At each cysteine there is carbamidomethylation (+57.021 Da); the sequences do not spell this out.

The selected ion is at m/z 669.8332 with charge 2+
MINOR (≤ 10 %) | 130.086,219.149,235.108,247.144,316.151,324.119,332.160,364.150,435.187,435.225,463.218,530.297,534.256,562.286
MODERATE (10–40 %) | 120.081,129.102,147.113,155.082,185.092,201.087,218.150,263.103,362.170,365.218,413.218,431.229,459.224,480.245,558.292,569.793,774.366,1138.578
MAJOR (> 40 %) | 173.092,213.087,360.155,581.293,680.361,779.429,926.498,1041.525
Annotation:
- Imm-F, 120.081
- y1-H2O, 129.102
- y1-NH3, 130.086
- y1, 147.113
- a2, 173.092
- int. PD-CO, 185.092
- b2, 201.087
- int. PD, 213.087
- y2, 218.150
- int. FV-CO, 219.149
- int. DF-CO, 235.108
- int. FV, 247.144
- int. DF, 263.103
- int. VTD, 316.151
- int. PDF, 360.155
- int. DFV, 362.170
- int. TDF, 364.150
- y3, 365.218
- int. TDFA, 435.187
- int. PDFV, 459.224
- y4-NH3, 463.218
- y4, 480.245
- int. PDFVV, 558.292
- y10++, 569.793
- y5, 581.293
- y6, 680.361
- y7, 779.429
- y8, 926.498
- y9, 1041.525
- y10, 1138.578
Sequence: AEPDFVVTDFAK
Assignment confidence: high
Mods: none; Chemical formula: C62H91N13O20; Calculated monoisotopic mass: 1337.6503 Da; From protein: Ubiquitin-like modifier-activating enzyme 1 (UBA1, P22314); Order taken from the database: A1-E2

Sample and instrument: Sample organism: Homo sapiens. Recorded for this sample: clinical group: histologically normal; time: adult; material: gallbladder; extract: basic reversed-phase peptide fractionation; method: basic reversed-phase fractionation, LTQ Orbitrap Elite; fraction: 05. The technique used to fragment the peptides was HCD.